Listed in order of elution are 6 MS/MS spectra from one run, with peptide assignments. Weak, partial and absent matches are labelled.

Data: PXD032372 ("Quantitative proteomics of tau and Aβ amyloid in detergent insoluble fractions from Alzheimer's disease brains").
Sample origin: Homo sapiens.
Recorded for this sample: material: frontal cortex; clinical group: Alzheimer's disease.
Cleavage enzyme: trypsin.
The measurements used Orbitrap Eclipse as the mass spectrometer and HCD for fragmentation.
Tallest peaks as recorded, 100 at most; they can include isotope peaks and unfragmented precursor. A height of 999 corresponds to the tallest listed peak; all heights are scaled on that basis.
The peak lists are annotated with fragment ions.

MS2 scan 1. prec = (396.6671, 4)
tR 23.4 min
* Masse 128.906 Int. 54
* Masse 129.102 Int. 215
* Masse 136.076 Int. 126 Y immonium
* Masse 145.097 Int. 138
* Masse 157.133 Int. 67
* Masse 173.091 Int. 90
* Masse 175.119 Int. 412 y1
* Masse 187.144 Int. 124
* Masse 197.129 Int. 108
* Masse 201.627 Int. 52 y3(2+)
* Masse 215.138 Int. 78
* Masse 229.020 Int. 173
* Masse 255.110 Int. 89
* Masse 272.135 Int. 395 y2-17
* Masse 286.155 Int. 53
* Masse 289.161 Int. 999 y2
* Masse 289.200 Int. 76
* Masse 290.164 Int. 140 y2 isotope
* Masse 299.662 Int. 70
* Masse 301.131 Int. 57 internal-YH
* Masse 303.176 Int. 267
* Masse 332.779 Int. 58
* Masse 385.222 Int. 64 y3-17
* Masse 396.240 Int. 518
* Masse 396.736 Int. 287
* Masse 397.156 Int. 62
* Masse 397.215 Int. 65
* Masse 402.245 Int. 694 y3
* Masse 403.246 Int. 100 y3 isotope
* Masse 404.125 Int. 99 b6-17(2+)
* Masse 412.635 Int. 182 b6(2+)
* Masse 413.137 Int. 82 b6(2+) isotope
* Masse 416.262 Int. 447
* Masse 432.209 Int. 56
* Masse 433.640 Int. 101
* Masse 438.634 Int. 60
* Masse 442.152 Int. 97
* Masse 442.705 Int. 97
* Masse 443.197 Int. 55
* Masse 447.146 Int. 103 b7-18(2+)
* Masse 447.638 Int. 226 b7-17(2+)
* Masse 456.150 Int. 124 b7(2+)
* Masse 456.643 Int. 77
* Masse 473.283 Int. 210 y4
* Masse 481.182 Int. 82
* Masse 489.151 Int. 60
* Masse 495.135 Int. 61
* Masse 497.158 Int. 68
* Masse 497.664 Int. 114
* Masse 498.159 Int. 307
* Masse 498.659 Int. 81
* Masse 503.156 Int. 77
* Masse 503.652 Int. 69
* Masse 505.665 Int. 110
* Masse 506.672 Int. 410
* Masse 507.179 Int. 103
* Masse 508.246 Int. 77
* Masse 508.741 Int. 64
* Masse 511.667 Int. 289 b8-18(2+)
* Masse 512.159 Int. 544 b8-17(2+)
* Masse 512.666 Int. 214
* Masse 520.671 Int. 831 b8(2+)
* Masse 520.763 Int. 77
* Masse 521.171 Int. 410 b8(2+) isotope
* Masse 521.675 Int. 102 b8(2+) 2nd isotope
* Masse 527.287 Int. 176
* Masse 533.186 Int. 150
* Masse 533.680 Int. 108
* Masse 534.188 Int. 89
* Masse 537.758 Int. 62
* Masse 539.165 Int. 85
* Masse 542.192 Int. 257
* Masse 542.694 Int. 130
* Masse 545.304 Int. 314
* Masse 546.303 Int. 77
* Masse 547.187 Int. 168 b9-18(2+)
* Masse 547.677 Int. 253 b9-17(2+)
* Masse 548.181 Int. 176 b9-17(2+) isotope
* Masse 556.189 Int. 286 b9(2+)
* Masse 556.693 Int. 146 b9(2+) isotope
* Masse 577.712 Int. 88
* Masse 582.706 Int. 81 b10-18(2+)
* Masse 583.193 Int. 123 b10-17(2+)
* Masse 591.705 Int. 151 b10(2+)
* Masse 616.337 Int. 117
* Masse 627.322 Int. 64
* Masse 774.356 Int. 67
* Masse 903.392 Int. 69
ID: QNYHQDSEAAINR with a calcium ion in place of two protons (+37.947 Da); the site is not settled [90%]

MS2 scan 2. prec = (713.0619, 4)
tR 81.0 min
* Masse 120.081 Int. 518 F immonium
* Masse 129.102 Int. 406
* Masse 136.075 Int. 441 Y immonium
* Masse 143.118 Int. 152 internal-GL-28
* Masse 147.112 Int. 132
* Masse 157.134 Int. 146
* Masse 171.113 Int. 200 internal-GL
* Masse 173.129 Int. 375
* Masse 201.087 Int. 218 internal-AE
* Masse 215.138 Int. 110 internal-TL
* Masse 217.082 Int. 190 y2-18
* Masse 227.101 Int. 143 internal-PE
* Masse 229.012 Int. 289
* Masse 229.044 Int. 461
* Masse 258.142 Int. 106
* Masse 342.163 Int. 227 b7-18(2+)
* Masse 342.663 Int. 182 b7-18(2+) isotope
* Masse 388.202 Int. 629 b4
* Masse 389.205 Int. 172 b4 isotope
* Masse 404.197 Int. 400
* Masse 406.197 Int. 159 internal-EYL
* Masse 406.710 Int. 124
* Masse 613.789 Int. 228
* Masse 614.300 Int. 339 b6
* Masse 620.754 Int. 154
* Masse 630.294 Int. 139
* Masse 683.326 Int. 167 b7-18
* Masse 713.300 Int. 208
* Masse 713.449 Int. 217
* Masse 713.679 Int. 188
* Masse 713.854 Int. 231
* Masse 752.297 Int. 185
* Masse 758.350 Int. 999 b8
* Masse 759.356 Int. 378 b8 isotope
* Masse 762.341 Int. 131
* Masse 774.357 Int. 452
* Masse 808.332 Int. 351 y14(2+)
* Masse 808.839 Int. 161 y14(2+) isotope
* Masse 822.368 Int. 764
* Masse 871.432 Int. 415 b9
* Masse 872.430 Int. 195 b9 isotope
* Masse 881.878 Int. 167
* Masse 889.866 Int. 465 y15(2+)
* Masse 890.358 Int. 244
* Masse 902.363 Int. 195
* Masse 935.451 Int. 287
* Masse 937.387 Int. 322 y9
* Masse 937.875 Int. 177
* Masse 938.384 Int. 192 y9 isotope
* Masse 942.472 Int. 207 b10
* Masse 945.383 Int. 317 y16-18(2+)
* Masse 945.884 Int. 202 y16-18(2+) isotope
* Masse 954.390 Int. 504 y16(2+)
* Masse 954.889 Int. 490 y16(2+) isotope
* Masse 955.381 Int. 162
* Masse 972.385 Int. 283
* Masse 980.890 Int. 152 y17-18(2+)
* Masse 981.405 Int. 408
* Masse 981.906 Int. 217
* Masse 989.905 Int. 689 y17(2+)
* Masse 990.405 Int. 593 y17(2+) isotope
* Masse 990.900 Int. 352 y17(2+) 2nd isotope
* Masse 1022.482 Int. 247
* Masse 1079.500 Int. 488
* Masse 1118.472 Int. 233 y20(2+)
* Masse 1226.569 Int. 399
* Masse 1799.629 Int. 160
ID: KMGAPESGLAEYLFDKHTLGDSDNES and a calcium ion in place of two protons (+37.947 Da), position not fixed by the fragments [40%]

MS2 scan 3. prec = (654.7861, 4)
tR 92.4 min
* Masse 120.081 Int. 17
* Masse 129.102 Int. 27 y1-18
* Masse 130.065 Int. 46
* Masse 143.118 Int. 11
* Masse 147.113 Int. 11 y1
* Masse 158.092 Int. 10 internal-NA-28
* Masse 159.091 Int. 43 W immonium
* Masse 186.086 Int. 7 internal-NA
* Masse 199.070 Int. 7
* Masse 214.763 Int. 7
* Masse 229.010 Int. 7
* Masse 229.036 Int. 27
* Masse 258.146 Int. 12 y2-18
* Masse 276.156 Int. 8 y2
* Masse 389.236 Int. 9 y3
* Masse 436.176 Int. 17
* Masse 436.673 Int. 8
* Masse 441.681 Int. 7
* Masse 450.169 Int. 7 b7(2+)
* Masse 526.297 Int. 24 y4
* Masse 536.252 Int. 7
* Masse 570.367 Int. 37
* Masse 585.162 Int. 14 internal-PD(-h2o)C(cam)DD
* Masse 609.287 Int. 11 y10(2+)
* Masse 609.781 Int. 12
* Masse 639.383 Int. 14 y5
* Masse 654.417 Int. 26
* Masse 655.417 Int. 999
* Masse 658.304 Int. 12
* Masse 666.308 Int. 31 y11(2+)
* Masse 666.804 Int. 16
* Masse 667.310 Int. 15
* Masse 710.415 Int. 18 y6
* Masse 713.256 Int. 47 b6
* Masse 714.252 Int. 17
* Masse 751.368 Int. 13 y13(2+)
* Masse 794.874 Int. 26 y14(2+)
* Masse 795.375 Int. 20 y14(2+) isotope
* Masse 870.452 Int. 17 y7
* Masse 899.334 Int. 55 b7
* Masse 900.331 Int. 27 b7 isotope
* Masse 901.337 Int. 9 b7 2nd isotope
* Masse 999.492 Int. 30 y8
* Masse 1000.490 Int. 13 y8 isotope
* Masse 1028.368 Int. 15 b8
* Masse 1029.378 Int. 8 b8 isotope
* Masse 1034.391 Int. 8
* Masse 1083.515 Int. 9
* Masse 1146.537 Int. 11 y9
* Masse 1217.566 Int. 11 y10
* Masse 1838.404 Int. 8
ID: KPD(-h2o)C(cam)DDWESGLNAM(ox)EC(cam)ALHLEK [30%] or KPDC(cam)D(-h2o)DWESGLNAM(ox)EC(cam)ALHLEK [30%] or KPDC(cam)DD(-h2o)WESGLNAM(ox)EC(cam)ALHLEK [30%]
Same sequence; the site is what is uncertain.

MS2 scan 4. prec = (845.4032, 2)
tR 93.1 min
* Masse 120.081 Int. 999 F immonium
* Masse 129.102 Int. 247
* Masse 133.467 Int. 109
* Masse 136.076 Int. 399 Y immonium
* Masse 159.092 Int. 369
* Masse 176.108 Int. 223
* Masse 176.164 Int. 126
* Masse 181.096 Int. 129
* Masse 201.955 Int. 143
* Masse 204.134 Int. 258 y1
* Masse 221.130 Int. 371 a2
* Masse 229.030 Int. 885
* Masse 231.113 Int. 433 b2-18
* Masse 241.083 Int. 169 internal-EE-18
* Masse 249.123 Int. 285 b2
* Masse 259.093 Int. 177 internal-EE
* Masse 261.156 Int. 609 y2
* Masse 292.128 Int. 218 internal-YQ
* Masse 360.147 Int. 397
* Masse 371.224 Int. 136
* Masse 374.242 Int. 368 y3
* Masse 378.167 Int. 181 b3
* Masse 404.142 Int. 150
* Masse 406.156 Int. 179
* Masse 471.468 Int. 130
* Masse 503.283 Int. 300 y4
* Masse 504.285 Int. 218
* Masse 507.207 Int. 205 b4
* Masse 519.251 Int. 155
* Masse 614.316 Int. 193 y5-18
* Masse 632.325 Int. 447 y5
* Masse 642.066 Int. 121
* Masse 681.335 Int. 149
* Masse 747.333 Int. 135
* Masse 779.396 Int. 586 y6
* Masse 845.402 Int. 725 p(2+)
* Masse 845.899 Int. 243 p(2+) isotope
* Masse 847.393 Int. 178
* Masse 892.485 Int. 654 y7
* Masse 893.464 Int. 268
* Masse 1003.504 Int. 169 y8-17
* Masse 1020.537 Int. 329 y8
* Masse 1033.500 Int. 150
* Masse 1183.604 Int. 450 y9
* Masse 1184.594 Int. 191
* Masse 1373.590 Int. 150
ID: FTEEYQLFEELGK(cam) [70%]

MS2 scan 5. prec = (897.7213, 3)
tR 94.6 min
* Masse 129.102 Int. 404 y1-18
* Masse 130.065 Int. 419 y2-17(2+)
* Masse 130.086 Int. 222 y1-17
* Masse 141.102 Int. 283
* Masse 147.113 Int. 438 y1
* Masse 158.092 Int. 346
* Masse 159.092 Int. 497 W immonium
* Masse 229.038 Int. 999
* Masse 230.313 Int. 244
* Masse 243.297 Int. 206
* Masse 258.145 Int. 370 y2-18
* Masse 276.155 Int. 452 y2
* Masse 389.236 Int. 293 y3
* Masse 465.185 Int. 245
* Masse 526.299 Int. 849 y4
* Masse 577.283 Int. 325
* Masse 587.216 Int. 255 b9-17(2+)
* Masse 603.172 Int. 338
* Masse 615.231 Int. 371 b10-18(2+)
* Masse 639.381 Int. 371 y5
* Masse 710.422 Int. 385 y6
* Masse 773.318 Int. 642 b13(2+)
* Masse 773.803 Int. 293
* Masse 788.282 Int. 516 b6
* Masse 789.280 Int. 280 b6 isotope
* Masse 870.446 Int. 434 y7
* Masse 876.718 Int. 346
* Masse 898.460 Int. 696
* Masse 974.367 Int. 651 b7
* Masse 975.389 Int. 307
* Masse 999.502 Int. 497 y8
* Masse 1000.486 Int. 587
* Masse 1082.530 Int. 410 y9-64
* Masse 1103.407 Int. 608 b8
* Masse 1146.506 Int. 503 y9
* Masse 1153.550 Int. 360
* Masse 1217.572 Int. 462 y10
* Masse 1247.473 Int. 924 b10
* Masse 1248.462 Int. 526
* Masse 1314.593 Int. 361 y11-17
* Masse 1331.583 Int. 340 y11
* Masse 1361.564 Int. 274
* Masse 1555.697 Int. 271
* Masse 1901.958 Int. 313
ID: KPD(cam)C(cam)DDWESGLNAM(ox)EC(cam)ALHLEK [15%] or KPDC(cam)D(cam)DWESGLNAM(ox)EC(cam)ALHLEK [15%] or KPDC(cam)DD(cam)WESGLNAM(ox)EC(cam)ALHLEK [15%] or (cam)-KPDC(cam)DDWESGLNAM(ox)EC(cam)ALHLEK [15%]
Same sequence; the site is what is uncertain.

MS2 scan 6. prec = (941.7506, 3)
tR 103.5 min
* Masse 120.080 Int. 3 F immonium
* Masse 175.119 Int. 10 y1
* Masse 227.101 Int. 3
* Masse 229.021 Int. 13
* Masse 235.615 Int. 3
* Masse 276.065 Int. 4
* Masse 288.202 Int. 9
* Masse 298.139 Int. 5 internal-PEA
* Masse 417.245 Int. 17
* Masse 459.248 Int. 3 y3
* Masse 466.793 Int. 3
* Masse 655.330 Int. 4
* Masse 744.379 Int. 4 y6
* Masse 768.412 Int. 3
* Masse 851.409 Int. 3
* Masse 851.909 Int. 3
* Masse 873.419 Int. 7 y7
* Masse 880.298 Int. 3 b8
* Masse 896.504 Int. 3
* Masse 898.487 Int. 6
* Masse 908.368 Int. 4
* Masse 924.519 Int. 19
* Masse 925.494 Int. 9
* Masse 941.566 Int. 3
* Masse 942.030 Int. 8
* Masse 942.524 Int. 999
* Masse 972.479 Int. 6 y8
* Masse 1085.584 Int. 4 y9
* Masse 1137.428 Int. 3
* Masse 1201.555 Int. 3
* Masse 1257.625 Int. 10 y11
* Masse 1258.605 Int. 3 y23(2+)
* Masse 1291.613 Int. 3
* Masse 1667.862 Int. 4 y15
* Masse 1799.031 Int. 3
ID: M(ox)C(cam)DPGMTAFEPEALGN(deam)LVEGLDFHR [50%] or MC(cam)DP(ox)GMTAFEPEALGN(deam)LVEGLDFHR [25%] or MC(cam)DPGM(ox)TAFEPEALGN(deam)LVEGLDFHR [15%]
Same sequence; the site is what is uncertain.